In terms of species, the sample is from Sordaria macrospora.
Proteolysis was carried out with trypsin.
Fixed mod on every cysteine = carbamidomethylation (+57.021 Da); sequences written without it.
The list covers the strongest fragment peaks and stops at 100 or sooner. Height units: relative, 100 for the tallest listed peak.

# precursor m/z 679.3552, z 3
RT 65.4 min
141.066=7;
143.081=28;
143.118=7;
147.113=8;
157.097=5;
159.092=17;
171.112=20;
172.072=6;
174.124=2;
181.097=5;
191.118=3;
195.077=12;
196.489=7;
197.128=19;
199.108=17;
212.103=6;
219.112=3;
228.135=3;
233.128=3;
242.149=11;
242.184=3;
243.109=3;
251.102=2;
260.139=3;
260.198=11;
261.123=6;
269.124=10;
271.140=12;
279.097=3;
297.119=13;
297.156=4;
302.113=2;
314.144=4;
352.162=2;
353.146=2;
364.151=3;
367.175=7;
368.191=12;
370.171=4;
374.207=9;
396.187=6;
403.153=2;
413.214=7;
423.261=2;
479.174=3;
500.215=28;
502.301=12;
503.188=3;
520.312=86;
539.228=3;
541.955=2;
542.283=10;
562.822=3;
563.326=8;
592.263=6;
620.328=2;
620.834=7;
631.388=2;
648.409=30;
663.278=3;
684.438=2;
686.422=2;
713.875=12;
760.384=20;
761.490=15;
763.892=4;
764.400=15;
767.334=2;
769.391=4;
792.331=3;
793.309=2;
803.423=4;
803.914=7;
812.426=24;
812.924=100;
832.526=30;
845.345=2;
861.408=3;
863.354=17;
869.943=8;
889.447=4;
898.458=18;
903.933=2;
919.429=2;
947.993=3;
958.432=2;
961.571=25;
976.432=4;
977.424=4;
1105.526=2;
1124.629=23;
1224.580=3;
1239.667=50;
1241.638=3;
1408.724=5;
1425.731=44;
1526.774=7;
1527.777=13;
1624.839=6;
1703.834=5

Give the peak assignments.
* 147.113 = y1
* 260.198 = y2
* 423.261 = y3
* 520.312 = y4
* 648.409 = y5
* 761.490 = y6
* 832.526 = y7
* 961.571 = y8
* 1124.629 = y9
* 562.822 = y9++
* 1239.667 = y10
* 620.328 = y10++
* 1425.731 = y11
* 1526.774 = y12
* 763.892 = y12++
* 812.426 = y13++
* 143.081 = b2
* 242.149 = b3
* 413.214 = b5
* 502.301 = y4-H2O
* 631.388 = y5-NH3
* 1408.724 = y11-NH3
* 803.423 = y13-H2O++
* 803.914 = y13-NH3++
* 889.447 = y15-NH3++
* 396.187 = b5-NH3
* 143.118 = int(AV-CO)
* 157.097 = int(VG)
* 171.112 = int(AV)
* 172.072 = int(GN)
* 181.097 = int(PT-H2O)
* 199.108 = int(PT)
* 212.103 = int(NP)
* 228.135 = int(AVG)
* 233.128 = int(PY-CO)
* 251.102 = int(DY-CO)
* 261.123 = int(PY)
* 269.124 = int(GNP)
* 271.140 = int(VGN)
* 279.097 = int(DY)
* 302.113 = int(WD)
* 364.151 = int(YEA)
* 368.191 = int(VGNP)
* 370.171 = int(GNPT)
* 374.207 = int(PYL)
* 479.174 = int(DYEA)
* 500.215 = int(PTWD)
* 663.278 = int(PTWDY)
* 159.092 = immonium W

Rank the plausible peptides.
AAVGNPTWDYEALKPYLK
Probability correct: 0.99

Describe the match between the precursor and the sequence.
Theory gives m/z 679.3544; the error is then +1.1 ppm.

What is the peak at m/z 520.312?
The identity of the m/z 520.312 peak is y4: the last 4 residues (PYLK), charge 1+.